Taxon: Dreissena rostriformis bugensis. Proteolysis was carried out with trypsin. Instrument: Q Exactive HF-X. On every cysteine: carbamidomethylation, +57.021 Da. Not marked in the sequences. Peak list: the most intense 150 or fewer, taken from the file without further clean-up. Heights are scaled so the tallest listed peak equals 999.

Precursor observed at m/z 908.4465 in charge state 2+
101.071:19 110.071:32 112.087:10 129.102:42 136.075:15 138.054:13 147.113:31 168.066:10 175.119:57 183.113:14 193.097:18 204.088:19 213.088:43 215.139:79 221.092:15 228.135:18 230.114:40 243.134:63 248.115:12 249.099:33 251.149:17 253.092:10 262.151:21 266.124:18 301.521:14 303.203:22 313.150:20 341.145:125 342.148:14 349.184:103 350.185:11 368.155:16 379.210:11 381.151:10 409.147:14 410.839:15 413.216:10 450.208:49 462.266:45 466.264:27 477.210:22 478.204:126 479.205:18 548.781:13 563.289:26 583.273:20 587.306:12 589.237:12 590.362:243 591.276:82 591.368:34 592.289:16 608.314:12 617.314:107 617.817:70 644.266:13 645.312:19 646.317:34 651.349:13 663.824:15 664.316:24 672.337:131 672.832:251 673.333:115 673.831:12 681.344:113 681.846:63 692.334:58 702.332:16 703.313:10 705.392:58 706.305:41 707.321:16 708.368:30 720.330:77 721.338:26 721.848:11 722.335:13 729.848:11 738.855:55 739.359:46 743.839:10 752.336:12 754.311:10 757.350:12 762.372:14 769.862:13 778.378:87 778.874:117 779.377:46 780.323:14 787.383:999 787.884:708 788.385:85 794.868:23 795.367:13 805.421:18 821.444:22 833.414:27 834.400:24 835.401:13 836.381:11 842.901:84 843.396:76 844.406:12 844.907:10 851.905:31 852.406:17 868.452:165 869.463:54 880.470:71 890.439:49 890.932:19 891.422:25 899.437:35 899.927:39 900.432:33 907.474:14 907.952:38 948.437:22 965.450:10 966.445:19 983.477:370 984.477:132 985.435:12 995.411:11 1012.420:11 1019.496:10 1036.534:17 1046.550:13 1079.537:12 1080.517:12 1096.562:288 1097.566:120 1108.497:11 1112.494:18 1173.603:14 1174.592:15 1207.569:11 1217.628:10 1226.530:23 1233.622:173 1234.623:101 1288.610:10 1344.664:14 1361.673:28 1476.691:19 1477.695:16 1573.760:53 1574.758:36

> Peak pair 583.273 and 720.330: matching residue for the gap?
Delta = 137.057; match: histidine (H) (residue mass 137.059).

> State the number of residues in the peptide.
15 amino acid residues.

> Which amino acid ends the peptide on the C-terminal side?
The residue is arginine (R).

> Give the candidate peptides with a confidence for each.
LEPDQHIDYDKISSR - 0.99

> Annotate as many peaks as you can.
101.071  immonium Q
110.071  immonium H
112.087  immonium R-NH3
136.075  immonium Y
175.119  y1
213.088  PD internal
215.139  a2
243.134  b2
251.149  HI internal
262.151  y2
266.124  QH internal
341.145  PDQ internal
342.148  PDQ internal isotope
349.184  y3
350.185  y3 isotope
379.210  QHI internal
381.151  DQH internal
462.266  y4
478.204  PDQH internal
479.205  PDQH internal isotope
548.781  y9++
583.273  b5
590.362  y5
591.368  y5 isotope
608.314  y10-H2O++
617.314  y10++
617.817  y10++ isotope
672.337  y11-H2O++
672.832  y11-NH3++
673.333  y11-NH3++ isotope
673.831  y11-NH3++ 2nd isotope
681.344  y11++
681.846  y11++ isotope
692.334  a6
705.392  y6
720.330  b6
721.338  b6 isotope
722.335  b6 2nd isotope
729.848  y12-H2O++
738.855  y12++
739.359  y12++ isotope
778.378  y13-H2O++
778.874  y13-NH3++
779.377  y13-NH3++ isotope
787.383  y13++
787.884  y13++ isotope
788.385  y13++ 2nd isotope
805.421  a7
833.414  b7
842.901  y14-H2O++
843.396  y14-H2O++ isotope
851.905  y14++
852.406  y14++ isotope
868.452  y7
899.437  parent-H2O++
899.927  parent-NH3++
900.432  parent-NH3++ isotope
948.437  b8
966.445  y8-NH3
983.477  y8
984.477  y8 isotope
1079.537  y9-NH3
1096.562  y9
1097.566  y9 isotope
1226.530  b10
1233.622  y10
1234.623  y10 isotope
1344.664  y11-NH3
1361.673  y11
1573.760  y13
1574.758  y13 isotope

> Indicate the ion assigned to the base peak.
The ion y13++ accounts for m/z 787.383: the last 13 residues (PDQHIDYDKISSR), charge 2+.

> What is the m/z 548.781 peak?
m/z 548.781 is assigned as y9++, that is, the last 9 residues (IDYDKISSR), charge 2+.

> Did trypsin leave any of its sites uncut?
The sequence shows 1: after K11.